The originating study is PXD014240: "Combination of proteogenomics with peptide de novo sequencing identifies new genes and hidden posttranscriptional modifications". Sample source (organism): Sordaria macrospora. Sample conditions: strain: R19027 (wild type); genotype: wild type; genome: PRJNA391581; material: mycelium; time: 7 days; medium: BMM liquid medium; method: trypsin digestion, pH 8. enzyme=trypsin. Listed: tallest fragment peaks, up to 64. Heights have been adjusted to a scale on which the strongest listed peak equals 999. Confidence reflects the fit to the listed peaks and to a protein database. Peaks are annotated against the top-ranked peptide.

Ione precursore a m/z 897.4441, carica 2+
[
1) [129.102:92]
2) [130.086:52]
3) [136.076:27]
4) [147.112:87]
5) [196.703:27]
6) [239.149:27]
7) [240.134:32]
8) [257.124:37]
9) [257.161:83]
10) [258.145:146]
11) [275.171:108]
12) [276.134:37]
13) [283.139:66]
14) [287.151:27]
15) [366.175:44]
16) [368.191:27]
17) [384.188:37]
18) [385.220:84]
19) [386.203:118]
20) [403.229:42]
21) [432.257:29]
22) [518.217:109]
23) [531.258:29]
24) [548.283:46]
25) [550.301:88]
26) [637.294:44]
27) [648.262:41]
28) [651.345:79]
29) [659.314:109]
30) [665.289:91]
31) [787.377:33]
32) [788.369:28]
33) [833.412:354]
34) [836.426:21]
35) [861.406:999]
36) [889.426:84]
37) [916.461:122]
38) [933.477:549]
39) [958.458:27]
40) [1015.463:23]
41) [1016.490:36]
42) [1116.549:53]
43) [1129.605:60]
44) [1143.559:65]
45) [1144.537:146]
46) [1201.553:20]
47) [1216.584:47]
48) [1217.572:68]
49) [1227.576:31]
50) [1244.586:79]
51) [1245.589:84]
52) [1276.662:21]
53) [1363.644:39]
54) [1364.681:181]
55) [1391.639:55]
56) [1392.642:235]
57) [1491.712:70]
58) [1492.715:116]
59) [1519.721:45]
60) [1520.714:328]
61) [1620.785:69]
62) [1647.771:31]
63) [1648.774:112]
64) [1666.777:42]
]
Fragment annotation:
129.102 y1-H2O
130.086 y1-NH3
147.112 y1
257.124 int. QQ
257.161 y2-H2O
258.145 y2-NH3
275.171 y2
276.134 int. FQ
283.139 int. PGQ
384.188 int. PGQT
385.220 y3-H2O
386.203 y3-NH3
403.229 y3
518.217 b4
531.258 int. PGQTF
550.301 y4
637.294 a5
648.262 b5-NH3
651.345 y5
659.314 int. PGQTFQ
665.289 b5
833.412 a7
836.426 y7
861.406 b7
933.477 y8
958.458 b8
1129.605 y10
1216.584 a11
1244.586 b11
1245.589 b11 13C
1276.662 y11
1491.712 a13
1492.715 a13 13C
1519.721 b13
1647.771 b14
Candidates:
#1 C(pyrocam)AFRFPVPGQTFQQK (0.70)
#2 other (0.30)
Neutral mass: 1792.874 Da